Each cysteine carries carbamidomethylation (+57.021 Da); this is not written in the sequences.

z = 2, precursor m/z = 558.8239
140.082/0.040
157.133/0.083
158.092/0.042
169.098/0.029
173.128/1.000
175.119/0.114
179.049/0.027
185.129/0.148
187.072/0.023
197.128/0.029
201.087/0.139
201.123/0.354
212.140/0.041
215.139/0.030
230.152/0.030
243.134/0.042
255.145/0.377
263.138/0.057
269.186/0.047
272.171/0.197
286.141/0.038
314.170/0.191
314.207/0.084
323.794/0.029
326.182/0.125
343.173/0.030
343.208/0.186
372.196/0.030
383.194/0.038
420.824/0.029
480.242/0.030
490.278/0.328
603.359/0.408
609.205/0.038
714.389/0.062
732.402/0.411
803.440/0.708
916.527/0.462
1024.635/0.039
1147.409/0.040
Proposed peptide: SIIAELFAPR - confident, 99%
Error: -0.6 ppm
Matched intensity: 90%
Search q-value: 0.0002
Source protein: Pyranose dehydrogenase 3 (MMYC01_200074, A0A150ASY8)
Position in protein: 421-430
Species: Madurella mycetomatis
Termini: one end was not made by the enzyme
Fragment ions: 175.119 y1 | 272.171 y2 | 343.208 y3 | 490.278 y4 | 603.359 y5 | 732.402 y6 | 803.440 y7 | 916.527 y8 | 201.123 b2 | 314.207 b3 | 158.092 y1-NH3 | 255.145 y2-NH3 | 326.182 y3-NH3 | 714.389 y6-H2O | 173.128 a2 | 157.133 int. IA-CO | 169.098 int. AP | 185.129 int. IA | 201.087 int. AE | 215.139 int. EL-CO | 243.134 int. EL | 314.170 int. IAE

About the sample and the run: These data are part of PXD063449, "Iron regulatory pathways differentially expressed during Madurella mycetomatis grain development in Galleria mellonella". Species sampled: Madurella mycetomatis. Recorded for this sample: strain: MM55; material: mycelia; treatment: iron limitation; time: 7 days; medium: iron-deplete yeast nitrogen base with glucose and glutamine, pH 6.5; extract: SDS lysate, FASP tryptic digest. Cleavage enzyme: trypsin. Spectra from Q Exactive, fragmentation method HCD.